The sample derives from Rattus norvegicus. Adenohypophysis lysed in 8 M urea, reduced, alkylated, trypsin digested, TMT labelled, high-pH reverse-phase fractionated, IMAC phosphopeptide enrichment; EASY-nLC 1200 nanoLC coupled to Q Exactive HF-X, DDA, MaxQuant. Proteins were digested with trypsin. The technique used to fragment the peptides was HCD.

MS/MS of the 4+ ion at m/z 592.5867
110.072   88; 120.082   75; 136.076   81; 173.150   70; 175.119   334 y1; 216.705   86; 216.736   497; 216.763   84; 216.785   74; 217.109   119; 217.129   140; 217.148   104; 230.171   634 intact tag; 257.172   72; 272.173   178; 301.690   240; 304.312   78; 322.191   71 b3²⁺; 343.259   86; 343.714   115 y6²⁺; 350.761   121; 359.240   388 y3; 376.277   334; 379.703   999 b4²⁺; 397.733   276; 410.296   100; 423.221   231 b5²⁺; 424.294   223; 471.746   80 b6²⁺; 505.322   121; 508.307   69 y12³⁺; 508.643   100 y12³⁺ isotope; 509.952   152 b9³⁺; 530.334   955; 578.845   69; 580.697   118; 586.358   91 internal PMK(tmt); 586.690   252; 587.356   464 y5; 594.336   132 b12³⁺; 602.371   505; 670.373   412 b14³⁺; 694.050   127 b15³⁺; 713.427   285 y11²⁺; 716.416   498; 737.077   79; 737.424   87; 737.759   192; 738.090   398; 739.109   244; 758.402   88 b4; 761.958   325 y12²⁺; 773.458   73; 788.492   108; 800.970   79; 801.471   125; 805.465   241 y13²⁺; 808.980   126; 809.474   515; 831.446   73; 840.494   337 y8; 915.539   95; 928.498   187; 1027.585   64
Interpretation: (tmt)-REQDSPPMK(tmt)PGVLDAIR - near certain
Modifications: a TMT 6/10/11-plex tag on the N-terminus and a TMT 6/10/11-plex tag on K9; Monoisotopic mass: 2366.3146 Da; Precursor mass error: +1.3 ppm; Share of listed intensity explained: 41%; Cleavages seen: 10 of 16; Protein: Reticulon-1 (Rtn1, Q64548); Residues: 481-497; Taxon: Rattus norvegicus; Observed mass: 2366.318 Da; Stretches of unproven order: R1-Q3, P7-K9, P10-G11, L13-D14
Likely interfering peptide: (tmt)-IK(tmt)FPDNPEK(tmt), charge 3, m/z 592.36; its peaks: y1 (376.277), y2 (505.322), y3 (602.371), y4 (716.416), y5 (831.446), y6 (928.498)